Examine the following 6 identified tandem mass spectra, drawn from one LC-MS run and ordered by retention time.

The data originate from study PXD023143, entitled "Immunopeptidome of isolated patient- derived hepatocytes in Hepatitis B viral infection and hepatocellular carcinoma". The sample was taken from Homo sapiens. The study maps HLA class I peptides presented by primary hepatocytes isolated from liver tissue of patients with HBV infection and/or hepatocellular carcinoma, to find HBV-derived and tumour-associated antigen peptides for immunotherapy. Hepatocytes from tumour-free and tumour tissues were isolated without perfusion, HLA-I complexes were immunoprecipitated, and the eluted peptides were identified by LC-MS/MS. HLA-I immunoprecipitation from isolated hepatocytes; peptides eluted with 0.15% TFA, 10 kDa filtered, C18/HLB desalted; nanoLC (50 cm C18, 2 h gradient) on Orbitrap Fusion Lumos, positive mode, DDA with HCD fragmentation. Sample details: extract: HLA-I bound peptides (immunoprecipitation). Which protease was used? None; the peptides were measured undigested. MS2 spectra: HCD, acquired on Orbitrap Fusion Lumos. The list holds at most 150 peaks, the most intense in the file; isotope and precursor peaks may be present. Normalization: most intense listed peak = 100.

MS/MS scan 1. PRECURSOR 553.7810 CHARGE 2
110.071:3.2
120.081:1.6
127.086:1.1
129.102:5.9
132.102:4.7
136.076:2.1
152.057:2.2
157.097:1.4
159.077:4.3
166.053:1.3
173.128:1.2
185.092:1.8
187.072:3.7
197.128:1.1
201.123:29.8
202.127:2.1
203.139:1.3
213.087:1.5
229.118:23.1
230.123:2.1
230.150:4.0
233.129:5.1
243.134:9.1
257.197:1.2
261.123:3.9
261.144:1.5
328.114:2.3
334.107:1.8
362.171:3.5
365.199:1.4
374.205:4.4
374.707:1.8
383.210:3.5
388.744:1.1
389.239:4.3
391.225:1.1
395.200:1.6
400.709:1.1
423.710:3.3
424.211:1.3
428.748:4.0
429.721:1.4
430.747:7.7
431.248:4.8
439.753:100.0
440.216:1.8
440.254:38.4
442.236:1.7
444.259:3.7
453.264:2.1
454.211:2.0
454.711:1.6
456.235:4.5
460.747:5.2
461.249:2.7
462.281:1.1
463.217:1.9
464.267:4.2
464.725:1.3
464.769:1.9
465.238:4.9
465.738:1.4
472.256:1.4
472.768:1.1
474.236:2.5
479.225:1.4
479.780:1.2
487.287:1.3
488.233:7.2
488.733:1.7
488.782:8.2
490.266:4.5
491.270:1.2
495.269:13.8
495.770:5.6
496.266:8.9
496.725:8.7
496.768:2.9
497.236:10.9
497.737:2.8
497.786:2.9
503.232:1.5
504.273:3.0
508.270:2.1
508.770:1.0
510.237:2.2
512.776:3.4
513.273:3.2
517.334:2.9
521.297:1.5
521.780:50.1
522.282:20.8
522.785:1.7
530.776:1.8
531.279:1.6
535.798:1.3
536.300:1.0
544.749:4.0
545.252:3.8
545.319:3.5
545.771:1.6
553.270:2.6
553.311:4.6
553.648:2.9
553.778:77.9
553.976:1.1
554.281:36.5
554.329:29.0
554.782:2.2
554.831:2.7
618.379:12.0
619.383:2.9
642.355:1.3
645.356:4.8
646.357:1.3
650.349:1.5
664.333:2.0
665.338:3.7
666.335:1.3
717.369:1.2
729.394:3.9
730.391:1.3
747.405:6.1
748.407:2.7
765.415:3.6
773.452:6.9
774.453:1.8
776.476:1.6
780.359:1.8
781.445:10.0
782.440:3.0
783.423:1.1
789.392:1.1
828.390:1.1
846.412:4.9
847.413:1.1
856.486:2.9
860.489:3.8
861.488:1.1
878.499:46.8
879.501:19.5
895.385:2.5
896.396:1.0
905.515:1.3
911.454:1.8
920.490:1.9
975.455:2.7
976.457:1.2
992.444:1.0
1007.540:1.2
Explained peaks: 132.102 is y1; 159.077 is a2; 187.072 is b2; 243.134 is y2-18; 261.144 is y2; 334.107 is b3; 423.710 is b7^2; 424.211 is b7^2 13C; 428.748 is y7-64^2; 460.747 is y7^2; 461.249 is y7^2 13C; 464.267 is y8-64^2; 464.769 is y8-64^2 13C; 479.225 is b8-18^2; 488.233 is b8^2; 488.733 is b8^2 13C; 496.266 is y8^2; 496.768 is y8^2 13C; 521.780 is prec-64^2; 522.282 is prec-64^2 13C; 522.785 is prec-64^2 13C2; 553.778 is prec^2; 554.281 is prec^2 13C; 554.782 is prec^2 13C2; 645.356 is y5; 646.357 is y5 13C; 717.369 is b6; 773.452 is y6; 774.453 is y6 13C; 846.412 is b7; 847.413 is b7 13C; 856.486 is y7-64; 911.454 is b8-64; 920.490 is y7; 975.455 is b8; 976.457 is b8 13C
Leading candidate: DAM[Oxidation]KRVEEI
Posterior probability: 90%
Lower-ranked matches: none
Looks chimeric with: VEPYTKKEL (2+, m/z 553.81): 229.118 is b2; 389.239 is y3; 517.334 is y4; 618.379 is y5; 781.445 is y6; 878.499 is y7; 1007.540 is y8

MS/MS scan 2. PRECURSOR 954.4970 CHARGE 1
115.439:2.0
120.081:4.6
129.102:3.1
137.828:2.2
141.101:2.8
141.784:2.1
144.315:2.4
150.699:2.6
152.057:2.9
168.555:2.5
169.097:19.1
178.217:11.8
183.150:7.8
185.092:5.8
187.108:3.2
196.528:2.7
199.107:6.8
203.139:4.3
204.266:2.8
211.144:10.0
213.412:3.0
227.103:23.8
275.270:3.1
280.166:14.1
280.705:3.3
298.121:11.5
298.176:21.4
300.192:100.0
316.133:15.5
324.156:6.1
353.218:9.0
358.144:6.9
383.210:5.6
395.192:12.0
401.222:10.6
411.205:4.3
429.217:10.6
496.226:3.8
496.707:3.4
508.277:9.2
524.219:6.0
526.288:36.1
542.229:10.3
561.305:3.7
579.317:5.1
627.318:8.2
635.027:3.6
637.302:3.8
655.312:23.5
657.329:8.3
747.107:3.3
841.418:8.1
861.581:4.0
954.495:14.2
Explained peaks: 141.101 is internal PA-28; 169.097 is internal PA; 183.150 is a2; 185.092 is internal PS; 199.107 is internal PE-28; 203.139 is y2; 211.144 is b2; 227.103 is internal PE; 298.121 is internal PSM-18; 298.176 is b3; 300.192 is y3; 316.133 is internal PSM; 324.156 is internal PEP; 358.144 is internal MPE; 395.192 is internal PEPA; 401.222 is a4; 411.205 is b4-18; 429.217 is b4; 508.277 is y5-18; 526.288 is y5; 542.229 is internal PSMPE; 627.318 is a6; 637.302 is b6-18; 655.312 is b6; 657.329 is y6; 841.418 is y8; 954.495 is prec
Leading candidate: LPSMPEPAL
Posterior probability: 99%
Lower-ranked matches: none

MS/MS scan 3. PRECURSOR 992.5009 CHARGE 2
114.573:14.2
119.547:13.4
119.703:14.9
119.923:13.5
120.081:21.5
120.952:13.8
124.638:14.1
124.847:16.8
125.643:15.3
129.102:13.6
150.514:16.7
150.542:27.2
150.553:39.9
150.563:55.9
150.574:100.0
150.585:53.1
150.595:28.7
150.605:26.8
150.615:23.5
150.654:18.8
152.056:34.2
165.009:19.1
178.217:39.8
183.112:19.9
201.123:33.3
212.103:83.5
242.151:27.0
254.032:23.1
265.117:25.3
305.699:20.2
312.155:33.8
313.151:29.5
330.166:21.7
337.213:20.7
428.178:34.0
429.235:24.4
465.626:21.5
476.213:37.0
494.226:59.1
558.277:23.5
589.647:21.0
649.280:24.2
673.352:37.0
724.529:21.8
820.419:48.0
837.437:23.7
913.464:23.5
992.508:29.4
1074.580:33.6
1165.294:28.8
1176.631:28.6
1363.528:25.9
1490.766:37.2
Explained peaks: 120.081 is immonium F; 183.112 is b2-18; 201.123 is b2; 265.117 is y2-18; 312.155 is b3-18; 313.151 is internal PNT; 330.166 is b3; 428.178 is internal DPNT; 429.235 is b4; 476.213 is y4-18; 494.226 is y4; 558.277 is b5; 1074.580 is b10; 1490.766 is b14
Leading candidate: VTEVEIFGKATSIDPNTY
Posterior probability: 90%
Lower-ranked matches: none

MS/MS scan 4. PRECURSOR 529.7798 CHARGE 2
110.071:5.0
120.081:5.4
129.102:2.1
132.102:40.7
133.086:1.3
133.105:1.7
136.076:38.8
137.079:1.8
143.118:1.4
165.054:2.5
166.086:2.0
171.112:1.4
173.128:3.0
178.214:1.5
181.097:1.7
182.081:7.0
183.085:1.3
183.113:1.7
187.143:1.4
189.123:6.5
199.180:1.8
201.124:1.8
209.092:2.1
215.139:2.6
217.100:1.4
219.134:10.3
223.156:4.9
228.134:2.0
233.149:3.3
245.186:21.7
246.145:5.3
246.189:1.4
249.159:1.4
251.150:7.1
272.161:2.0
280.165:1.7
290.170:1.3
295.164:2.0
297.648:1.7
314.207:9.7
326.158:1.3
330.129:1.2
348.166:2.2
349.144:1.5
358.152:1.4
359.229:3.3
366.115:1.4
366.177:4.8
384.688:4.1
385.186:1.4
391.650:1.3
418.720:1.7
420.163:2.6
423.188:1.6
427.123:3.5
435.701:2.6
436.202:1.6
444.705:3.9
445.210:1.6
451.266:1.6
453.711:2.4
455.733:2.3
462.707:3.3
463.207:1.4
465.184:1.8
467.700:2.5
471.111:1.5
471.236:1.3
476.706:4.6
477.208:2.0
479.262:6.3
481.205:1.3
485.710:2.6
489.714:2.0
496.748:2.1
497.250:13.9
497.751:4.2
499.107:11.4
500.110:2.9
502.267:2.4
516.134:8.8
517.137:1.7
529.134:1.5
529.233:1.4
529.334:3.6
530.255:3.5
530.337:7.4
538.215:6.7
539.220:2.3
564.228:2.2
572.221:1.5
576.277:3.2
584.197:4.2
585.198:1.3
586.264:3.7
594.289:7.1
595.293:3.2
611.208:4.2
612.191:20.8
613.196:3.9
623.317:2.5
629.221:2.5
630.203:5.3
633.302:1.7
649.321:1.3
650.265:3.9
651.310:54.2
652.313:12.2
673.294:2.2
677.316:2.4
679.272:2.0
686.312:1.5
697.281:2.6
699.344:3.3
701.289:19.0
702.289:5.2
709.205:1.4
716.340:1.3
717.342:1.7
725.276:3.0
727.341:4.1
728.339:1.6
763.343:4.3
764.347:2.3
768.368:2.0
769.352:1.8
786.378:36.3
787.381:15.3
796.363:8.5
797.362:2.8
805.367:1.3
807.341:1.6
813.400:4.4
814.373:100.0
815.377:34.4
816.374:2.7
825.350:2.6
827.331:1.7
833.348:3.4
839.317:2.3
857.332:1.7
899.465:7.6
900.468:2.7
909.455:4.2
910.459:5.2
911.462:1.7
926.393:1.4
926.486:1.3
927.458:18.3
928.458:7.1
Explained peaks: 110.071 is immonium H; 132.102 is y1; 133.105 is y1 13C; 136.076 is immonium Y; 137.079 is immonium Y 13C; 223.156 is a2; 245.186 is y2; 246.189 is y2 13C; 251.150 is b2; 297.648 is b5^2; 326.158 is b6^2; 348.166 is b3-18; 366.177 is b3; 451.266 is a4; 479.262 is b4; 576.277 is b5-18; 594.289 is b5; 595.293 is b5 13C; 623.317 is a6; 633.302 is b6-18; 651.310 is b6; 652.313 is b6 13C; 786.378 is a7; 787.381 is a7 13C; 796.363 is b7-18; 797.362 is b7-18 13C; 814.373 is b7; 815.377 is b7 13C; 816.374 is b7 13C2; 899.465 is a8; 900.468 is a8 13C; 909.455 is b8-18; 927.458 is b8; 928.458 is b8 13C
Leading candidate: HIDLDGYLL
Posterior probability: 99%
Lower-ranked matches: none

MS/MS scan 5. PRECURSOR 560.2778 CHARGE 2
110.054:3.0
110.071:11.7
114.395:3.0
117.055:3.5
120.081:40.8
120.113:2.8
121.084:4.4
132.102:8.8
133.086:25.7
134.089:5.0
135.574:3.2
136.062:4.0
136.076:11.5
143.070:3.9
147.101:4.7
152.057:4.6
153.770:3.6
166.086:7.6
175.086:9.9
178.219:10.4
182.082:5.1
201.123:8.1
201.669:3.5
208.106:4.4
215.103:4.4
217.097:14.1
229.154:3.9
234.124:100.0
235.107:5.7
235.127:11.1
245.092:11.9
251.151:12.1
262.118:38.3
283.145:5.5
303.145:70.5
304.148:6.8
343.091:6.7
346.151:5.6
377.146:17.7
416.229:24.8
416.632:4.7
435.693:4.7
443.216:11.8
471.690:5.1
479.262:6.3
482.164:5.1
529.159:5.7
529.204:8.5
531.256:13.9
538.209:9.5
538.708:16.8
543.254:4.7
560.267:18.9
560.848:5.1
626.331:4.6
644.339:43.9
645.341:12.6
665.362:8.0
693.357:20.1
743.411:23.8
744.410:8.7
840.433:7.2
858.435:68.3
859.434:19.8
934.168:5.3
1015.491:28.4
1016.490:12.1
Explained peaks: 110.071 is immonium H; 120.081 is immonium F; 121.084 is immonium F 13C; 166.086 is y1; 215.103 is internal DV; 234.124 is a2; 235.127 is a2 13C; 245.092 is b2-17; 251.151 is internal LH; 262.118 is b2; 303.145 is y2; 304.148 is y2 13C; 377.146 is b3; 416.229 is y3; 443.216 is internal DVLD; 479.262 is internal LDLH; 531.256 is y4; 626.331 is y5-18; 644.339 is y5; 645.341 is y5 13C; 743.411 is y6; 744.410 is y6 13C; 858.435 is y7; 859.434 is y7 13C
Leading candidate: NFDVLDLHF
Posterior probability: 99%
Lower-ranked matches: none

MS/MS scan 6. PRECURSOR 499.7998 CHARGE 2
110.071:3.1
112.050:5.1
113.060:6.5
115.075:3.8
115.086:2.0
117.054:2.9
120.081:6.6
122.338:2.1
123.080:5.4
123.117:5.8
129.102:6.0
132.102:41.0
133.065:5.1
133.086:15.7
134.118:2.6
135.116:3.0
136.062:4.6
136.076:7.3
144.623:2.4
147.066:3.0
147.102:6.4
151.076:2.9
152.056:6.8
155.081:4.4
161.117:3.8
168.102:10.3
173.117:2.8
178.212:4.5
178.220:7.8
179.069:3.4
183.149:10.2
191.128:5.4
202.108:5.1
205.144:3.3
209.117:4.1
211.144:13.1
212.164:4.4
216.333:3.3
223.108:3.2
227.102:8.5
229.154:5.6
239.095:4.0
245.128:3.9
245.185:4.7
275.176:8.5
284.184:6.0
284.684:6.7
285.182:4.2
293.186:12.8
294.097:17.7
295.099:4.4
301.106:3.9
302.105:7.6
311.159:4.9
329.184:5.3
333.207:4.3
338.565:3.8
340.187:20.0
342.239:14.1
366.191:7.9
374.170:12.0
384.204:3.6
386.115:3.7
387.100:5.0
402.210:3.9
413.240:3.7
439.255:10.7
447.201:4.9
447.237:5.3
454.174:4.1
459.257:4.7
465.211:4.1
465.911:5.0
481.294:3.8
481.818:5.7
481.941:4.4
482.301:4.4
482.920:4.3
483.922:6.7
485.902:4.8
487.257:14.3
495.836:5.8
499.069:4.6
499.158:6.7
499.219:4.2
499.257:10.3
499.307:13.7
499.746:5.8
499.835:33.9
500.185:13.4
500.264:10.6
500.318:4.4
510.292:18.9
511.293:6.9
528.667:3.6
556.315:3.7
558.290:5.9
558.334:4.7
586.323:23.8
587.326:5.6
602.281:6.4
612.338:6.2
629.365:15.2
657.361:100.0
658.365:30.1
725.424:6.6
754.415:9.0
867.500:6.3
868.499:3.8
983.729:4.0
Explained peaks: 120.081 is immonium F; 132.102 is y1; 245.128 is b2; 245.185 is y2; 340.187 is internal PEI; 342.239 is y3; 374.170 is b3; 413.240 is internal EIVA; 439.255 is internal PEIV; 459.257 is a4; 487.257 is b4; 510.292 is internal PEIVA; 511.293 is internal PEIVA 13C; 586.323 is b5; 587.326 is b5 13C; 629.365 is a6; 657.361 is b6; 658.365 is b6 13C; 754.415 is b7; 867.500 is b8; 868.499 is b8 13C
Leading candidate: FPEIVAPLL
Posterior probability: 99%
Lower-ranked matches: none